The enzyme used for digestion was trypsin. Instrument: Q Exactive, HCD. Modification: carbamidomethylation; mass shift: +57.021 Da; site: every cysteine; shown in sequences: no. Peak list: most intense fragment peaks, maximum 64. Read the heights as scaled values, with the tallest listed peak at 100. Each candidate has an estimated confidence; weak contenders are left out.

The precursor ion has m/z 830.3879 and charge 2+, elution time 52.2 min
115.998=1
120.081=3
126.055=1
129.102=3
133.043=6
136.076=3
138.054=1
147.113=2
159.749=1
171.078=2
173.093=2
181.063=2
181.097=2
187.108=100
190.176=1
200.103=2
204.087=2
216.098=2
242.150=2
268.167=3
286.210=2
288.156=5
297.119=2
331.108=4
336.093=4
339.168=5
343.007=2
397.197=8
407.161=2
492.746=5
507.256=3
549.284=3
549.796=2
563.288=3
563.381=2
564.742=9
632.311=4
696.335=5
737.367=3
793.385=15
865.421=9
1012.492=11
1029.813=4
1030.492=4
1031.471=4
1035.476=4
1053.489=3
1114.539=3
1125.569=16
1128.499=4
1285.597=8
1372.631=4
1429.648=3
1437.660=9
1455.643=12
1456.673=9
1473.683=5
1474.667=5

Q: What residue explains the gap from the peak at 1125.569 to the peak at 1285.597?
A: The gap comes to 160.028. The residue that fits is cysteine (C) with carbamidomethylation, residue mass 160.031.

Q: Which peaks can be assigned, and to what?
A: 187.108 = y2 +PA, 288.156 = y3 +T, 173.093 = b2 +AT, 737.367 = b7, 865.421 = b8 +Q, 1012.492 = b9 +F, 1125.569 = b10 +L, 563.288 = b10²⁺, 1285.597 = b11 +C, 1372.631 = b12 +S, 1473.683 = b13 +T, 268.167 = b3-H2O, 242.150 = LQ internal, 120.081 = immonium F, 133.043 = immonium C(cam)

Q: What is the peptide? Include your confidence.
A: ATLQEGHQFLCSTPA (confidence 90%)

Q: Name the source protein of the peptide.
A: Bis(5'-nucleosyl)-tetraphosphatase [asymmetrical] (Nudt2, P56380), residues 133 to 147.